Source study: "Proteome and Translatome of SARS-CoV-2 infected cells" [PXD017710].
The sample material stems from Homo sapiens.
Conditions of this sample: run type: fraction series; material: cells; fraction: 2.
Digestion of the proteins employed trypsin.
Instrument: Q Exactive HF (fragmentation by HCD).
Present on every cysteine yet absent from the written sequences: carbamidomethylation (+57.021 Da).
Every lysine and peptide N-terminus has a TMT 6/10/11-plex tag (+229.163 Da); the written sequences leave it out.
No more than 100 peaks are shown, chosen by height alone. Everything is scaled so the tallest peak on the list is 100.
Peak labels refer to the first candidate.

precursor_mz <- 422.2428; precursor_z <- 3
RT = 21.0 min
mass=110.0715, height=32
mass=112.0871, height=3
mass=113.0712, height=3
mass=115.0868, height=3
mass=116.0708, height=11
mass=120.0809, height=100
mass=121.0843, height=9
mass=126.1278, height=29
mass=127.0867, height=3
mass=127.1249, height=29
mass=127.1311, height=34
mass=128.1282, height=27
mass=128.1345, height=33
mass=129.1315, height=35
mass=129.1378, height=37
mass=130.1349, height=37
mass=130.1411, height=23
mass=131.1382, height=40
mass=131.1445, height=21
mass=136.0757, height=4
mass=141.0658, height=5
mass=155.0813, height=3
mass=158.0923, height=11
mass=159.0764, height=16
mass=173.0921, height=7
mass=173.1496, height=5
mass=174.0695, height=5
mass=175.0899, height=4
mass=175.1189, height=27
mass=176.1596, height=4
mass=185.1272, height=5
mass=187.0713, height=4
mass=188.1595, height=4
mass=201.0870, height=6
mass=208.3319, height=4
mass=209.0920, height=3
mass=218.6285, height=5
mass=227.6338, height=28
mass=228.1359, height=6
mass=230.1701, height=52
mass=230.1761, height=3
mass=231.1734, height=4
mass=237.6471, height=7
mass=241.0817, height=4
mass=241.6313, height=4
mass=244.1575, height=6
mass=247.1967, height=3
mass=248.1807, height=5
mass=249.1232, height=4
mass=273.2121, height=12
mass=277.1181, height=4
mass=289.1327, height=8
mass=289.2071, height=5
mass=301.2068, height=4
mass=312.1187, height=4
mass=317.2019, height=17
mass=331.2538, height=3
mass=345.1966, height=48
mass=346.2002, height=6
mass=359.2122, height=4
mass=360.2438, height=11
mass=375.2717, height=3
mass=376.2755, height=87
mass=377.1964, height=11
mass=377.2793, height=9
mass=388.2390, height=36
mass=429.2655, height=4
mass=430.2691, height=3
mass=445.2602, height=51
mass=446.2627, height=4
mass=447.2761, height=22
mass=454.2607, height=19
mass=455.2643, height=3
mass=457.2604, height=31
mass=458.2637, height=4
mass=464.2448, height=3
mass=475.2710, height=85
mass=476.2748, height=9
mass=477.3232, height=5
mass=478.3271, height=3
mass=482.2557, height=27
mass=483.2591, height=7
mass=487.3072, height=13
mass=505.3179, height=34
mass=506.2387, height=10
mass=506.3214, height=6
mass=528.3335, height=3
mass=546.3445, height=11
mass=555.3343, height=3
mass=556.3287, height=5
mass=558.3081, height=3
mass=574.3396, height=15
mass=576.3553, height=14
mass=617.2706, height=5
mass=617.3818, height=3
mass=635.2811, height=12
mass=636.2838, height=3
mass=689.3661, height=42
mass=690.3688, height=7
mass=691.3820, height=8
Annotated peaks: tag reporter at 126.13, tag reporter at 127.12, tag reporter at 127.13, tag reporter at 128.13, tag reporter at 128.13, tag reporter at 129.13, tag reporter at 129.14, tag reporter at 130.13, tag reporter at 130.14, tag reporter at 131.14, tag reporter at 131.14, tag ion at 230.17, tag ion M+1 at 231.17, y2-H2O 2+ at 244.16, a1 at 289.21, b1 at 317.20, a2 at 360.24, y1 at 376.28, y1 M+1 at 377.28, b2 at 388.24, a3 at 447.28, b3-H2O at 457.26, b3-H2O M+1 at 458.26, b3 at 475.27, b3 M+1 at 476.27, y2-H2O at 487.31, y2 at 505.32, y2 M+1 at 506.32, a4 at 546.34, b4-H2O at 556.33, b4 at 574.34, y3 at 576.36, b5 at 689.37, b5 M+1 at 690.37, y4 at 691.38
Peptide call: SASVDAEK
Certainty: 99%
Also possible: n/a
Chemical formula: C48[13C]8H95N11[15N]2O19; Mass error: -0.8 ppm; Intensity explained: 58%; Bonds covered: 7 of 7; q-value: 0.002; Measured neutral mass: 1263.707 Da; Stretches of unproven order: none